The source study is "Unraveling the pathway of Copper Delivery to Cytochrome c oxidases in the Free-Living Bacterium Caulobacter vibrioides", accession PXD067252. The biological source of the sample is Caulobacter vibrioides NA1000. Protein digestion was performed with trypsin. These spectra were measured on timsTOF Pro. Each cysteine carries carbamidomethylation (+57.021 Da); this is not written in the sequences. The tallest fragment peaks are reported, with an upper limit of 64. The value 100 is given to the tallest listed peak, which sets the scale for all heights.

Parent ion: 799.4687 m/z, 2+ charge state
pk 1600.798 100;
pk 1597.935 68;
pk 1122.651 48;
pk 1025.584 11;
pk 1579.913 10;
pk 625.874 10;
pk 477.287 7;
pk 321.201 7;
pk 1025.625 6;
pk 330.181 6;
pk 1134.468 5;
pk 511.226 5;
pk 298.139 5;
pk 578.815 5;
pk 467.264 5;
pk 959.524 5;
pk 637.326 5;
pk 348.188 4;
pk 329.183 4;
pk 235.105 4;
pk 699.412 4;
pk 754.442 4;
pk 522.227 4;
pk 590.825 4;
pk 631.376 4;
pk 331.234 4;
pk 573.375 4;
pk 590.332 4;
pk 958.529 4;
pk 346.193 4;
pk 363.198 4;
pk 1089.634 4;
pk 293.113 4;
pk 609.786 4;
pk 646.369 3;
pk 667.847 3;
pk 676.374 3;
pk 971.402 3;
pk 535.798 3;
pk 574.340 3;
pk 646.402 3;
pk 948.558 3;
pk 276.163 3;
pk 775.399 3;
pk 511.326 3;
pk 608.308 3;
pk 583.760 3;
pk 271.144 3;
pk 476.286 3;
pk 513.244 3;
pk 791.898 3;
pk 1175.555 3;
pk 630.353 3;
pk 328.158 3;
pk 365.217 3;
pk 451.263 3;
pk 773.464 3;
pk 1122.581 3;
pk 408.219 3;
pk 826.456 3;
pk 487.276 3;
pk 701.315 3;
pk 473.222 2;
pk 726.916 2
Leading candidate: LSFKPGPVQALELAK
Certainty: fairly high
Theoretical neutral mass: 1596.9239 Da
Error: -0.7 ppm
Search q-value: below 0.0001
From protein: ATP-dependent nuclease subunit B AddB (addB, A0A0H3CC48)
Residues: 124-138
Measured neutral mass: 1596.923 Da
Fragment ions: y3 at 331.23, y11 at 1122.65, y12^2 at 625.87, y13^2 at 699.41, b3 at 348.19, b4 at 476.29, b6 at 630.35, b10 at 1025.58, y7-18 at 754.44, b3-18 at 330.18, precursor at 1597.94